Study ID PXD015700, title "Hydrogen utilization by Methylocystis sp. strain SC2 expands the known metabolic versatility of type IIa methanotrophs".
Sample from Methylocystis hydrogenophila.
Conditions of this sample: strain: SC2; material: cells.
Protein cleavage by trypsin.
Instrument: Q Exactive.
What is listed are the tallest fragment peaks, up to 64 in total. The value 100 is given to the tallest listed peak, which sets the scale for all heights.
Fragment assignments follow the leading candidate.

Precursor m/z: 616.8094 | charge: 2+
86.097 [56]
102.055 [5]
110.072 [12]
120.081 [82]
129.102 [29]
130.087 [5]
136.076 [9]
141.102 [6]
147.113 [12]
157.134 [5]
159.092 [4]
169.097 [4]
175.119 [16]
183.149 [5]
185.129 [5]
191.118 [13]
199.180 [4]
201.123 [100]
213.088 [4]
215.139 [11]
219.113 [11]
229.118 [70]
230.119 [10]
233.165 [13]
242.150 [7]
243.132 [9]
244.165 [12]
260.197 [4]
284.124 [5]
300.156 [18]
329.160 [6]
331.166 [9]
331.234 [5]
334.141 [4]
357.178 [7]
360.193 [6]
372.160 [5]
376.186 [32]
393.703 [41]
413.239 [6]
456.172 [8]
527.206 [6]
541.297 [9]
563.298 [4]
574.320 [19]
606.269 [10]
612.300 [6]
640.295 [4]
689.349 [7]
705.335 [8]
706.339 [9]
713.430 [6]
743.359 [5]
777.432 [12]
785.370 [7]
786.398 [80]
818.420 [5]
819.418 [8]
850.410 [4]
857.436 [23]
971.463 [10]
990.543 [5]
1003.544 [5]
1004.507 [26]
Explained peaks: 86.097 -> immonium L/I, 120.081 -> immonium F, 129.102 -> y1-H2O+, 130.087 -> y1-NH3+, 141.102 -> internal AP-CO, 147.113 -> y1+, 157.134 -> internal AL-CO, 169.097 -> internal AP, 185.129 -> internal AL, 191.118 -> internal FA-CO, 201.123 -> a2+, 213.088 -> internal PD, 219.113 -> internal FA, 229.118 -> b2+, 260.197 -> y2+, 284.124 -> internal APD, 300.156 -> internal DAL, 331.234 -> y3+, 357.178 -> internal GDAL, 376.186 -> b3+, 393.703 -> y8++, 456.172 -> internal PDAGD, 527.206 -> internal PDAGDA, 574.320 -> y6+, 689.349 -> y7+, 786.398 -> y8+, 857.436 -> y9+, 1004.507 -> y10+
Best candidate: DIFAPDAGDALK
Probability: 0.99
Competing matches: none
PTMs: none
Monoisotopic mass: 1231.6085 Da
Mass error: -3.4 ppm
Matched intensity: 71%
Bond coverage: 8 of 11
Precursor neutral mass: 1231.604 Da
Stretches of unproven order: D1-I2, A7-D9